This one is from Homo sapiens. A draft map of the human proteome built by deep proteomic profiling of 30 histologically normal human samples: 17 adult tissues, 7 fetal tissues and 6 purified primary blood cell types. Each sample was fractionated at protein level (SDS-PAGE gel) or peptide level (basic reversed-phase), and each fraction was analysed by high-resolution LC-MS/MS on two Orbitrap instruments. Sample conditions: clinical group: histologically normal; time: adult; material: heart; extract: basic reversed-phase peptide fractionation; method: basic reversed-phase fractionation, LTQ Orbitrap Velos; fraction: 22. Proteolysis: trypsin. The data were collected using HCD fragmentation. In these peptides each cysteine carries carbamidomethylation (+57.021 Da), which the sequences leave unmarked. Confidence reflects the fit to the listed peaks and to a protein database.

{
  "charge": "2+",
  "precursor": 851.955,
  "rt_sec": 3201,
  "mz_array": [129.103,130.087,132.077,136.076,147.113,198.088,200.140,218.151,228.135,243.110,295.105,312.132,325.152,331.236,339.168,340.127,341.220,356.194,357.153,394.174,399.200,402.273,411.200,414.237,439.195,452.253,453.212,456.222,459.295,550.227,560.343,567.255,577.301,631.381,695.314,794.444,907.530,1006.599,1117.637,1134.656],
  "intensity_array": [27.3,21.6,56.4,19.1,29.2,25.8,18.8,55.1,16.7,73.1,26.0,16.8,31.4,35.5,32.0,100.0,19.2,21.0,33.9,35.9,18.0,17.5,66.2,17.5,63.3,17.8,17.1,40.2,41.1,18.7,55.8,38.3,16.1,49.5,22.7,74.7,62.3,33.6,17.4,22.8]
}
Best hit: [+42.0106]-GQNVQQVIYATGALAK - strong, 90%
Molecular formula: C75H123N21O24 | Protein match: Myosin-7 (MYH7, P12883) | Observed mass: 1701.895 Da
Fragment assignments:
147.113  y1
218.151  y2
331.236  y3
402.273  y4
459.295  y5
560.343  y6
631.381  y7
794.444  y8
907.530  y9
1006.599  y10
1134.656  y11
129.103  y1-H2O
130.087  y1-NH3
200.140  y2-H2O
1117.637  y11-NH3
341.220  internal QVI
356.194  internal VQQ
136.076  Y immonium